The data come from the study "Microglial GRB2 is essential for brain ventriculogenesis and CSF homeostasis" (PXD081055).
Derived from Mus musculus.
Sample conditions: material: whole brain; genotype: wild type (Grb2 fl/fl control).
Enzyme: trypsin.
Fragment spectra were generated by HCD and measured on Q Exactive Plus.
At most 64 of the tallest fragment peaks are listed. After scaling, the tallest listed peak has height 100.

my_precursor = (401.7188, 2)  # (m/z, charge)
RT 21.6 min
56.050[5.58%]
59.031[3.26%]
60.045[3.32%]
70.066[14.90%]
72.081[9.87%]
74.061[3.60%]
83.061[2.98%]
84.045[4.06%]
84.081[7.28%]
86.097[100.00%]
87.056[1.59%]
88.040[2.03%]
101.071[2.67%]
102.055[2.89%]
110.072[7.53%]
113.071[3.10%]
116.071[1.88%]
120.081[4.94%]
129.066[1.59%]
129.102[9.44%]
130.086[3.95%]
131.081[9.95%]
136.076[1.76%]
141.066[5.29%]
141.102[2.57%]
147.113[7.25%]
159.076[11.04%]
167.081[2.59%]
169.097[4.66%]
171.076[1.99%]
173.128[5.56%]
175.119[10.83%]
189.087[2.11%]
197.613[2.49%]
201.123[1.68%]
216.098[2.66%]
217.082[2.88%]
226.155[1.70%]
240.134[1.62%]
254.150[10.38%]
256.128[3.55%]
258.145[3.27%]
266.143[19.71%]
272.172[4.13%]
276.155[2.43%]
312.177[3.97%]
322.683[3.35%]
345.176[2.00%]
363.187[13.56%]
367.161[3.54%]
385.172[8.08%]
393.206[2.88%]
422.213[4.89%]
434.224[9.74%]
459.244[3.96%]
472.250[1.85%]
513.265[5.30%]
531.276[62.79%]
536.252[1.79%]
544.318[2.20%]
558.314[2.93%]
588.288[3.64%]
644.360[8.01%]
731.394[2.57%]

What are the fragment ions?
147.113 [y1], 276.155 [y2], 363.187 [y3], 434.224 [y4], 531.276 [y5], 266.143 [y5^2+], 644.360 [y6], 322.683 [y6^2+], 731.394 [y7], 159.076 [b2], 129.102 [y1-H2O], 130.086 [y1-NH3], 258.145 [y2-H2O], 345.176 [y3-H2O], 513.265 [y5-H2O], 141.066 [b2-H2O], 254.150 [b3-H2O], 131.081 [a2], 393.206 [precursor-NH3^2+], 141.102 [int PA-CO], 169.097 [int PA], 173.128 [int SL-CO], 189.087 [int SE-CO], 201.123 [int SL], 217.082 [int SE], 256.128 [int PAS], 385.172 [int PASE], 60.045 [imm(S)], 70.066 [imm(P)], 84.045 [imm(E-H2O)], 84.081 [imm(K-NH3)], 86.097 [imm(L/I)], 102.055 [imm(E)]

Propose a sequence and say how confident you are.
{"ASLPASEK": "99%"}

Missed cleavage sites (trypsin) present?
None present.

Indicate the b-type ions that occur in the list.
b2.

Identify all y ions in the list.
y1, y2, y3, y4, y5, y6 and y7.

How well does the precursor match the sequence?
From the calculated m/z, 401.7189, an error of -0.2 ppm follows.